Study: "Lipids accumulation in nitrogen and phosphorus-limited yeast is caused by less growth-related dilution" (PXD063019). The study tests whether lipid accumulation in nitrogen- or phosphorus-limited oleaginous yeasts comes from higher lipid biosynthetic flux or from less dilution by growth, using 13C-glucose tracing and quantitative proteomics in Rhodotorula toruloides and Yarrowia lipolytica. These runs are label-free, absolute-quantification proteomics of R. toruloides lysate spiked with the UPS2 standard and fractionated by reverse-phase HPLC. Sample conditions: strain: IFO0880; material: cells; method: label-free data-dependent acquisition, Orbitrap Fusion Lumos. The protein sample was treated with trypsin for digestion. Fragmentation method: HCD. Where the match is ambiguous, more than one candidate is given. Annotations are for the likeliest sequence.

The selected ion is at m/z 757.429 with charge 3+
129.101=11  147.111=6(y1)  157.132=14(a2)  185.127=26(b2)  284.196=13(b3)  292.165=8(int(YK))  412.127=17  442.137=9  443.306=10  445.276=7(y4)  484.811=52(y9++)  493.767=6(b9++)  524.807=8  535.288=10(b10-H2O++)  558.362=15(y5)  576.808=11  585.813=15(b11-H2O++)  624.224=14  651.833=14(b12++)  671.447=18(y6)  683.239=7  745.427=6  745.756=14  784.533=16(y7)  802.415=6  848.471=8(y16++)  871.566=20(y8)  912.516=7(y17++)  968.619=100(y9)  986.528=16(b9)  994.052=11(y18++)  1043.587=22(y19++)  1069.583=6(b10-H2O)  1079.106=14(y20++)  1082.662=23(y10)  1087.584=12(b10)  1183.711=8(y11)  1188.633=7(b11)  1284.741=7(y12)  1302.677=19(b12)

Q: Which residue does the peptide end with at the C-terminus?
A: K (lysine).

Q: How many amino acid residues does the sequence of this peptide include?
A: A total of 21 residues.

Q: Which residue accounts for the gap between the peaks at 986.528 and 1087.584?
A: Gap: 101.056 | Match: threonine (T) | Residue mass: 101.048

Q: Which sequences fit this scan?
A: IAVYKPQDATTNPSLILQAVK, 0.99

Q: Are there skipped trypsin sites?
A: No, none.

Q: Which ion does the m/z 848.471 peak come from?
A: m/z 848.471 is identified as y16++, representing the last 16 residues (PQDATTNPSLILQAVK), charge 2+.

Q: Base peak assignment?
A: Ion y9 is the peak at m/z 968.619: the last 9 residues (PSLILQAVK), charge 1+.